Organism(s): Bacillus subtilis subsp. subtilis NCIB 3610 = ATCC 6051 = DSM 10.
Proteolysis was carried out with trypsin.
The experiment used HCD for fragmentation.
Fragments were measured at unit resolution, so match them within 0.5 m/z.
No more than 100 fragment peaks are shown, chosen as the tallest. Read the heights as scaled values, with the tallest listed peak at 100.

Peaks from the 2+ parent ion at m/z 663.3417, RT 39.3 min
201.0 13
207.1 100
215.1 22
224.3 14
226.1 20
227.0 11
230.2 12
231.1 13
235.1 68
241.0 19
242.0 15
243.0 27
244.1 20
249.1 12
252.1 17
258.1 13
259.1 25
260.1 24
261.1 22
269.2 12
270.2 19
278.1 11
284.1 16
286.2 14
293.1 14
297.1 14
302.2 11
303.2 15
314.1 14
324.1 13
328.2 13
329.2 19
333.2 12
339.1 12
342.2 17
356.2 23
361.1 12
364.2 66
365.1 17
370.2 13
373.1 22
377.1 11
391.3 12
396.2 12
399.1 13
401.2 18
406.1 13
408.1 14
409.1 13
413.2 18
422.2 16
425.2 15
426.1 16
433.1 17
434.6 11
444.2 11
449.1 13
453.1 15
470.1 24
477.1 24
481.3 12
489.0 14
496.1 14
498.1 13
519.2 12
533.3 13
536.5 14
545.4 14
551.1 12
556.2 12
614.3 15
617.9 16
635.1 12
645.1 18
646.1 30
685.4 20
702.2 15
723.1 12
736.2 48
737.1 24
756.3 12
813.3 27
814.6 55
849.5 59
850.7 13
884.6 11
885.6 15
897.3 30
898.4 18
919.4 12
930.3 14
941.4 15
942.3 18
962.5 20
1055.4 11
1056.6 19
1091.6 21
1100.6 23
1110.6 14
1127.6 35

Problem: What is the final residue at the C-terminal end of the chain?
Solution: K, that is, lysine.

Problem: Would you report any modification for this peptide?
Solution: Nope.

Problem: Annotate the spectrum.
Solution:
a2 207.1
b2 235.1
y2 261.1
b3 364.2
b3 13C 365.1
y3 408.1
y6 736.2
y6 13C 737.1
y7 849.5
y7 13C 850.7
y8 962.5
y9 1091.6

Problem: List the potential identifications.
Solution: AYEIIAEQFNK, probability 0.99

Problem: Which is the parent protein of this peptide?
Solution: Transcriptional activator protein med (med, O32436), residues 256 to 266.

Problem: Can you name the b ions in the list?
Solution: b2 and b3.

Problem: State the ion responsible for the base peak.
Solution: Ion: a2. m/z: 207.1. Corresponds to the first 2 residues (AY), charge 1+, minus CO.

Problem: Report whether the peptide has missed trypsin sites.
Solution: Missed cleavages: none.